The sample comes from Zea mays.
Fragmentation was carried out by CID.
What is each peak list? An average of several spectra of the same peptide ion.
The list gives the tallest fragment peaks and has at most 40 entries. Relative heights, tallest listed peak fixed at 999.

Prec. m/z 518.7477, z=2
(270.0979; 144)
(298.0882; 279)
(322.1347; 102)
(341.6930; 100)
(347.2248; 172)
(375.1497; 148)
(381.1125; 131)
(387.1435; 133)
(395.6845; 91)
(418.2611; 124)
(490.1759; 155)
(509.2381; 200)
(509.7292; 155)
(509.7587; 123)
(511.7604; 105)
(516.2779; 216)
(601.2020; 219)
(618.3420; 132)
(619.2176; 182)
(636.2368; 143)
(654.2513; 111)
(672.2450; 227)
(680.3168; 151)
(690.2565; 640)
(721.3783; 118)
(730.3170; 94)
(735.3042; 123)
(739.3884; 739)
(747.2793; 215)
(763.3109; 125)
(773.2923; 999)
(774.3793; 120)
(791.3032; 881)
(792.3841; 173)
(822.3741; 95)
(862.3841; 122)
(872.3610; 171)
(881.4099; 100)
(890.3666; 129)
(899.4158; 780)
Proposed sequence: HC(cam)GYTATVK - 99%
Modifications: carbamidomethylation on C2 | Formula: C44H69N13O14S | Theoretical neutral mass: 1035.4808 Da | Intensity explained: 74% | Bond coverage: 7 of 8
Fragment assignments:
a2	270.0979
b2	298.0882
internal-GYT	322.1347
y6(2+)	341.6930
y3	347.2248
internal-C(cam)GY	381.1125
b7-18(2+)	387.1435
y4	418.2611
precursor-18(2+)	509.7292
b5-18	601.2020
b5	619.2176
b6-18	672.2450
b6	690.2565
y7-18	721.3783
y7	739.3884
a7	763.3109
b7-18	773.2923
b7	791.3032
a8	862.3841
b8-18	872.3610
y8-18	881.4099
b8	890.3666
y8	899.4158